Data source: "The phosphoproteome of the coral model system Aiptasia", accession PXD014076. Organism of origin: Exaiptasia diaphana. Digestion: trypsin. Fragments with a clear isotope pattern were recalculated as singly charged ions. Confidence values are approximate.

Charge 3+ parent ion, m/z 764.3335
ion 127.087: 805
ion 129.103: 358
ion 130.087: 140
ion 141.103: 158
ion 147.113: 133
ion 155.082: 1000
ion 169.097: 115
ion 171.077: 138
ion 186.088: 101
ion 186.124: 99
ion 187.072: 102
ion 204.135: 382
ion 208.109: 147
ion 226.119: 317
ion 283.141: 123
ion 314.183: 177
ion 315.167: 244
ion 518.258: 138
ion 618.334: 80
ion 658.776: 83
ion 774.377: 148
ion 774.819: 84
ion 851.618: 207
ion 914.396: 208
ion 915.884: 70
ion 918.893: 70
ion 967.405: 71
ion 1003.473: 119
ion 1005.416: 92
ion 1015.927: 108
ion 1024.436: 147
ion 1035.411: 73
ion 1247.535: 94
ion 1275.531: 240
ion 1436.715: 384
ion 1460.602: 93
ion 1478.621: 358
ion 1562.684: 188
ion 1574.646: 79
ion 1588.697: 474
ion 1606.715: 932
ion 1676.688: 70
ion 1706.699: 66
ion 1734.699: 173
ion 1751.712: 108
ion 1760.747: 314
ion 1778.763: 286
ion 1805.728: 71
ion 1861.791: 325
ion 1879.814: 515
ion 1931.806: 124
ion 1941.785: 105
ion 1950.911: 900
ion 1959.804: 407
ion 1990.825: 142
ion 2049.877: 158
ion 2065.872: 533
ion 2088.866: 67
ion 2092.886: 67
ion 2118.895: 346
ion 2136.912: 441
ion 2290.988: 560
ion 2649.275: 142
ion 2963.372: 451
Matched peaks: y1 = 147.113; y2 = 204.135; y5 = 518.258; y8 = 774.377; y11 = 1003.473; y20 = 1778.763; y21 = 1879.814; y23 = 2065.872; y24 = 2136.912; b2 = 155.082; b3 = 226.119; b4 = 283.141; b19 = 1574.646; b23 = 1959.804; y1-18 = 129.103; y1-17 = 130.087; y2-18 = 186.124; y3-18 = 314.183; y3-17 = 315.167; y20-18 = 1760.747; y21-18 = 1861.791; y23-18^2 = 1024.436; y24-18 = 2118.895; b3-18 = 208.109; b23-18 = 1941.785; a2 = 127.087; a23 = 1931.806; precursor = 2290.988; internal PA-28 = 141.103; internal PA = 169.097; internal QG = 186.088; internal GE = 187.072
Suggested sequence: GPAGETGDSGPVGPAGATGAQGEQGK plus a calcium ion in place of two protons (+37.947 Da), site not determined
Confidence: uncertain
Neutral mass: 2289.979 Da